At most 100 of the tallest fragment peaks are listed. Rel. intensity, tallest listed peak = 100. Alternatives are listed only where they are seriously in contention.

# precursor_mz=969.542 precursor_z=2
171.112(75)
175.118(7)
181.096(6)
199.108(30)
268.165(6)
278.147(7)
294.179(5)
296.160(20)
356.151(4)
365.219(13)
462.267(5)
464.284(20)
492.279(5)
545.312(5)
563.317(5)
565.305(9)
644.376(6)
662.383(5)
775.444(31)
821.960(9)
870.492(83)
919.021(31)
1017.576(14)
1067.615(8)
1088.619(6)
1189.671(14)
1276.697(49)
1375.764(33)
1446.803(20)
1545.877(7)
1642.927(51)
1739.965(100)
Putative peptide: TPPPVAVSTANKPIYINR (high, 99%)
PTMs: none | Monoisotopic mass: 1937.0734 Da | Explained intensity: 98% | Source protein: Protein ECM21 (ECM21, P38167) | Position in protein: 566-583 | Observed mass: 1937.069 Da
Annotation: 175.118 is y1, 565.305 is y4, 775.444 is y6, 1017.576 is y8, 1088.619 is y9, 1189.671 is y10, 1276.697 is y11, 1375.764 is y12, 1446.803 is y13, 1545.877 is y14, 1642.927 is y15, 821.960 is y15(2+), 1739.965 is y16, 870.492 is y16(2+), 919.021 is y17(2+), 199.108 is b2, 296.160 is b3, 492.279 is b5, 563.317 is b6, 662.383 is b7, 181.096 is b2-H2O, 278.147 is b3-H2O, 545.312 is b6-H2O, 644.376 is b7-H2O, 171.112 is a2, 268.165 is a3, 464.284 is a5, 294.179 is int(PPV), 365.219 is int(PPVA), 462.267 is int(PPPVA)

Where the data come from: The sample comes from Saccharomyces cerevisiae. Sample details: material: whole cell lysate, affinity pulldown eluate; medium: YPD; time: mid-exponential phase. The peptides come from proteins digested with trypsin. MS/MS acquired on Q Exactive.